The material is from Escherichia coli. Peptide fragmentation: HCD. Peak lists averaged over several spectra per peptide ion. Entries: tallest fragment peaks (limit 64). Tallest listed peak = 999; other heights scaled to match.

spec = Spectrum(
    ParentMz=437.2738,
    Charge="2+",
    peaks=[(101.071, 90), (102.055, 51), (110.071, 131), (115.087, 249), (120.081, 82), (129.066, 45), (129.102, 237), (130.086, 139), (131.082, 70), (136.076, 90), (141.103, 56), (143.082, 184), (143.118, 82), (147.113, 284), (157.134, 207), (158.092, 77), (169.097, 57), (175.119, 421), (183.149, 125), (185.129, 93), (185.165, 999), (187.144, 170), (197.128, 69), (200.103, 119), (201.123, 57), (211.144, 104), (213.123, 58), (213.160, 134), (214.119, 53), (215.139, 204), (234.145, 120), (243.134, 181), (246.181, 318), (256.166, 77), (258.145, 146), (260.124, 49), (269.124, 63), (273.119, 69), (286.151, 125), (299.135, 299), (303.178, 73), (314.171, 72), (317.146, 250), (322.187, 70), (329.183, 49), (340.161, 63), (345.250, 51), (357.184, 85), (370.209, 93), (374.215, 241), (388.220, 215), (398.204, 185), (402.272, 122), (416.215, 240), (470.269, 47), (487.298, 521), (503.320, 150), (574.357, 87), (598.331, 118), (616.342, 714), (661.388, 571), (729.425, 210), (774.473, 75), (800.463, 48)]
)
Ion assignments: y1 at 147.11 | y2 at 246.18 | y3 at 345.25 | y4 at 402.27 | y5 at 503.32 | y6 at 574.36 | y7 at 661.39 | y8 at 774.47 | b2 at 213.16 | y1-H2O at 129.10 | y1-NH3 at 130.09 | a2 at 185.17 | GVV internal at 256.17 | TGV internal at 258.15 | SAT internal at 260.12 | SATG internal at 317.15 | ATGV internal at 329.18
Best hit: VISATGVVK
Chance of being right: 0.99
Elemental formula: C39H72N10O12
Cleavages seen: 8 of 8
Protein: Cation efflux system protein CusF (cusF, P77214)
Protein positions: 37-45